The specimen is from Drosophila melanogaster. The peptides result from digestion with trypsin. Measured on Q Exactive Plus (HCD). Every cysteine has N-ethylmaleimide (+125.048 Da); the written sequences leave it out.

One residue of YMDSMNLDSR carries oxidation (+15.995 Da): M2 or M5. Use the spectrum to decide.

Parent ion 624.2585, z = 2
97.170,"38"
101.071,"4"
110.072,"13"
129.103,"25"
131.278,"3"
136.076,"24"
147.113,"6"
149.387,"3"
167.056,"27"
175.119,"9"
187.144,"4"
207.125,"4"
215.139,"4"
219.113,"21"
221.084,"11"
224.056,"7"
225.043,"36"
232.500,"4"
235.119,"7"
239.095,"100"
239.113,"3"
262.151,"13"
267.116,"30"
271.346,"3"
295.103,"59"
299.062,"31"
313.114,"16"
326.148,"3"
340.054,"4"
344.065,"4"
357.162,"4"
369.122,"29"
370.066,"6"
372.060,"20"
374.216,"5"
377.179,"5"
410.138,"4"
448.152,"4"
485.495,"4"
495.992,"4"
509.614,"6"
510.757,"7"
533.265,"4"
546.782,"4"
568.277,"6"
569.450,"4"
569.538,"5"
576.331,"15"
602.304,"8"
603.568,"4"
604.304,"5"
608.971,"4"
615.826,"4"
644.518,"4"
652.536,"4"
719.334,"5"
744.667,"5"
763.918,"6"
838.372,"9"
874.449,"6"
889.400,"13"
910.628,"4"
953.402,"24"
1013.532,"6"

On the basis of b3 at 410.138, y7 at 838.372 and y8 at 953.402, the site that fits is M5, not M2. The site of modification is M5; the peptide is YMDSM[Oxidation]NLDSR.

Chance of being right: 0.90
What each peak is:
| m/z | ion |
|---|---|
| 175.119 | y1 |
| 262.151 | y2 |
| 377.179 | y3 |
| 604.304 | y5 |
| 838.372 | y7 |
| 953.402 | y8 |
| 410.138 | b3 |
| 889.400 | y8-CH4SO |
| 267.116 | a2 |
| 136.076 | Y immonium |